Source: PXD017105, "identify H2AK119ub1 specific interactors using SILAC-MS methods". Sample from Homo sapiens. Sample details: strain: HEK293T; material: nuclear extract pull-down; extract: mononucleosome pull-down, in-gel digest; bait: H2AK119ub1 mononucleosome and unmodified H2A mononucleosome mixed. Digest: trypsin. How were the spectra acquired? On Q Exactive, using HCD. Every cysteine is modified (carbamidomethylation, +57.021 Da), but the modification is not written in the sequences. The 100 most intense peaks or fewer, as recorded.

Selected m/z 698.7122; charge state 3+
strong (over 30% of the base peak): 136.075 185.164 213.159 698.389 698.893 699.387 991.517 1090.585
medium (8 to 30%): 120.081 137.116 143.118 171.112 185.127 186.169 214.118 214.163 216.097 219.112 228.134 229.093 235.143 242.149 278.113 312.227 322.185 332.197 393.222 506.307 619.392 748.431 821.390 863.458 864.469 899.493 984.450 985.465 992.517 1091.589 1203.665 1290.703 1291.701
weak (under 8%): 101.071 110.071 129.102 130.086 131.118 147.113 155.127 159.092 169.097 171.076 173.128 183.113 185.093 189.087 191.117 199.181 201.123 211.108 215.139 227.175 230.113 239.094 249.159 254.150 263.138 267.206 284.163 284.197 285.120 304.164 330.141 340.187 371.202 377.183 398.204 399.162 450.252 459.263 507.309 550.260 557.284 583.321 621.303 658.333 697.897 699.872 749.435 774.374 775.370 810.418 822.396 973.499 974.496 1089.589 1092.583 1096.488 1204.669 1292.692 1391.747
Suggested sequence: VLVYNNTSIVQDEILAHR[+10.0083] (prob. 99%)
Modified residues: a heavy SILAC label on R18
Elemental formula: C86[13C]6H150N22[15N]4O29
Monoisotopic mass: 2093.1145 Da
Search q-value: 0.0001
Protein: DNA-directed RNA polymerases I and III subunit RPAC1 (POLR1C, O15160)
Species: Homo sapiens
Residues the ladder does not order: V1-L2
Assignments: y1 (185.127), y2 (322.185), y3 (393.222), y4 (506.307), y5 (619.392), y6 (748.431), y7 (863.458), y8 (991.517), y9 (1090.585), y10 (1203.665), y11 (1290.703), y12 (1391.747), y14^2 (810.418), b2 (213.159), b3 (312.227), y8-H2O (973.499), y8-NH3 (974.496), a2 (185.164), internal-TS-H2O (171.076), internal-SI-CO (173.128), internal-SI-H2O (183.113), internal-TS (189.087), internal-IL-CO (199.181), internal-SI (201.123), internal-NT (216.097), internal-IL (227.175), internal-VQ (228.134), internal-NN (229.093), internal-VY-CO (235.143), internal-VY (263.138), internal-YN (278.113), internal-NNT (330.141), internal-VYN (377.183), imm Q (101.071), imm H (110.071), imm Y (136.075), a2 isotope (186.169), b2 isotope (214.163), y4 isotope (507.309), y6 isotope (749.435), y7 isotope (864.469), y8 isotope (992.517), y9 isotope (1091.589), y9 2nd isotope (1092.583), y10 isotope (1204.669), y11 isotope (1291.701)